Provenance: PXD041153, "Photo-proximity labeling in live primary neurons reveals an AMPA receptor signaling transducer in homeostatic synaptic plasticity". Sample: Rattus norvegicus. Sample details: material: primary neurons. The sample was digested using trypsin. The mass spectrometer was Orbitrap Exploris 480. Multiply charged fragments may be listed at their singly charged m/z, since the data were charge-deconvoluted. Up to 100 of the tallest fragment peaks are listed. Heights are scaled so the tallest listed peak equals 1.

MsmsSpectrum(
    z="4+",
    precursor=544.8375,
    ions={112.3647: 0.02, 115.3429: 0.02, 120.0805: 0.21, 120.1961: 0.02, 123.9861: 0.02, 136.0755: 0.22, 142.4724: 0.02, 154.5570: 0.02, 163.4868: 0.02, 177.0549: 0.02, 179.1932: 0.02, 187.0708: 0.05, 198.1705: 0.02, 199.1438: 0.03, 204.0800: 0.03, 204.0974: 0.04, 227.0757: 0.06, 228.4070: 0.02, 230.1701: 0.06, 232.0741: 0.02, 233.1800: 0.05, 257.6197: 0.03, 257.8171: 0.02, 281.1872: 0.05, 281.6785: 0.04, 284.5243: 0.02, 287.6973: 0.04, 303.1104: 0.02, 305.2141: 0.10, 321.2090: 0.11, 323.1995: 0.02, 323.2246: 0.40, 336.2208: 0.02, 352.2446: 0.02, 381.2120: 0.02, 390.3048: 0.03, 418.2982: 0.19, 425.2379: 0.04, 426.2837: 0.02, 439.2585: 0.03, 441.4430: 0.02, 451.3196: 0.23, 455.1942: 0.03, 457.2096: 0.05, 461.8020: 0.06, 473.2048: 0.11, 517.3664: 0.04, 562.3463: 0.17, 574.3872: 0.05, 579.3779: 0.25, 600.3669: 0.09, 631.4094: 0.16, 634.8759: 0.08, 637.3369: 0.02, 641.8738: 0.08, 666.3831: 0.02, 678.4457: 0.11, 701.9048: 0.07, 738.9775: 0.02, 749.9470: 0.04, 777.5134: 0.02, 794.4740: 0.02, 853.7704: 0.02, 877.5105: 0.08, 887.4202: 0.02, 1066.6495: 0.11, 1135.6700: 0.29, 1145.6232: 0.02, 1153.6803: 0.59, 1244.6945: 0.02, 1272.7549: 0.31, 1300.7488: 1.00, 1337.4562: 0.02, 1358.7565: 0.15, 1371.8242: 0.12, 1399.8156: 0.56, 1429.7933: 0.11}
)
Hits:
#1 (tmtpro)-GK(tmtpro)GASGSFVVVQK(tmtpro), probability 0.99
Mods: a TMTpro tag on the N-terminus, a TMTpro tag on K2 and a TMTpro tag on K13
Formula: C80[13C]21H169N19[15N]6O26
Calculated monoisotopic mass: 2175.3197 Da
Error: +0.5 ppm
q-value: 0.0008
From protein: Heterochromatin protein 1-binding protein 3 (Hp1bp3, Q6P747)
Residues: 221-233
Species: Rattus norvegicus
Measured neutral mass: 2175.321 Da
Fragment assignments: 120.0805 (imm F), 199.1438 (int. VV), 281.6785 (y2-NH3++), 305.2141 (tag ion), 426.2837 (b3++), 451.3196 (y1), 461.8020 (b4++), 562.3463 (y2-NH3), 579.3779 (y2), 641.8738 (b8-H2O++), 678.4457 (y3), 749.9470 (b10++), 777.5134 (y4), 1066.6495 (b6), 1135.6700 (b7-H2O), 1153.6803 (b7), 1272.7549 (a8), 1300.7488 (b8), 1371.8242 (a9), 1399.8156 (b9)